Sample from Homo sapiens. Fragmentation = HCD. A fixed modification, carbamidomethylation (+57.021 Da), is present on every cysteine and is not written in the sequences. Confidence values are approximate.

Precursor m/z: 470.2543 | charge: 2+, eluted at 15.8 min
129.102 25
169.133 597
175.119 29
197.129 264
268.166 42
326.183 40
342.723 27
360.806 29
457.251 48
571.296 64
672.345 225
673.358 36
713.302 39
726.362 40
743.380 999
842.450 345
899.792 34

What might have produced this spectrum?
#1 PVATNNPAR [99%]

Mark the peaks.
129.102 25 ?
169.133 597 a2
175.119 29 y1
197.129 264 b2
268.166 42 b3
326.183 40 y3-NH3
342.723 27 ?
360.806 29 ?
457.251 48 y4
571.296 64 y5
672.345 225 y6
673.358 36 ?
713.302 39 ?
726.362 40 ?
743.380 999 y7
842.450 345 y8
899.792 34 ?

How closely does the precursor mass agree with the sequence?
Theory gives m/z 470.2540; the error is then +0.7 ppm.

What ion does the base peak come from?
m/z: 743.380 | Ion: y7 | Description: the last 7 residues (ATNNPAR), charge 1+

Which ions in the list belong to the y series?
y1, y4, y5, y6, y7 and y8.